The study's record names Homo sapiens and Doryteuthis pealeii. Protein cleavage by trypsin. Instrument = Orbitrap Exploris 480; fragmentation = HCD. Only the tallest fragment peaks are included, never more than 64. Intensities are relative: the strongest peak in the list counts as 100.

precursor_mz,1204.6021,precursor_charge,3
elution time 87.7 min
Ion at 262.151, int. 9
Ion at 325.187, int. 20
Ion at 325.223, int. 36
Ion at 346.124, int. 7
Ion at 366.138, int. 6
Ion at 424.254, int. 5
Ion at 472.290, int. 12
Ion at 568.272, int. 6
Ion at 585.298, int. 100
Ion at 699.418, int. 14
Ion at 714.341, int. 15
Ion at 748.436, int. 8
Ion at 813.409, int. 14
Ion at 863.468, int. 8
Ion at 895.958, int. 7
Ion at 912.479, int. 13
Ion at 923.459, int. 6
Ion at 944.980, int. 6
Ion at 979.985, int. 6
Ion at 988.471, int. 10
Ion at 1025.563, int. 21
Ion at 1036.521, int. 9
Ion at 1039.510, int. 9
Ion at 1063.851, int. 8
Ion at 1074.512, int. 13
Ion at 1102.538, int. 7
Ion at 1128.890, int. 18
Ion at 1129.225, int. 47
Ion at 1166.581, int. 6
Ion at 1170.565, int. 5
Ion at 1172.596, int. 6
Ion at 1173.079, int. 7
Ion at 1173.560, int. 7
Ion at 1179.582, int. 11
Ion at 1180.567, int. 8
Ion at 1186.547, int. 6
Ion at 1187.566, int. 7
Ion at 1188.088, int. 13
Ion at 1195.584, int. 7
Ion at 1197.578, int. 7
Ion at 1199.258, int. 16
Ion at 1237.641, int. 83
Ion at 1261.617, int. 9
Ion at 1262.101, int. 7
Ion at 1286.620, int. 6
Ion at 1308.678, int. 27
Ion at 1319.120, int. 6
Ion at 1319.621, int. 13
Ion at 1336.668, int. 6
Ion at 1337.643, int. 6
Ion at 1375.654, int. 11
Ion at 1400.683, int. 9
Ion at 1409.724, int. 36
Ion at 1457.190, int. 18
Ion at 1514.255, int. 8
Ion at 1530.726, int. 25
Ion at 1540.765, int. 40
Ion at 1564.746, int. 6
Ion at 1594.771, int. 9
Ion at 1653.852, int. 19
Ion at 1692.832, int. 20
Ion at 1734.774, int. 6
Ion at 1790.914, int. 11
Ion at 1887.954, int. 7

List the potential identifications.
- NLPVKFYIDESEEKEHLMTAPDIVVEPPSER - confident

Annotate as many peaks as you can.
585.298: y(5)
1237.641: y(11)
1129.225: y(29)+++ iso1
1540.765: y(14)
325.223: int PVK
1409.724: y(13)
1308.678: y(12)
1530.726: y(26)++
1025.563: y(9)
325.187: b(3)
1692.832: b(14)
1653.852: y(15)
1457.190: y(25)++
1128.890: y(29)+++
714.341: y(6)
699.418: b(6)
813.409: y(7)
1319.621: y(23)++ iso1
1188.088: b(20)++
912.479: y(8)
472.290: int PVKF
1790.914: y(16)
1375.654: y(24)++
1594.771: y(27)++
1036.521: b(17)++
1261.617: y(22)++
1514.255: b(26)++
748.436: int PVKFYI
346.124: int ESE
895.958: y(16)++
568.272: y(5)-NH3
1319.120: y(23)++
979.985: b(16)++
1564.746: b(13)
1166.581: y(30)+++
424.254: b(4)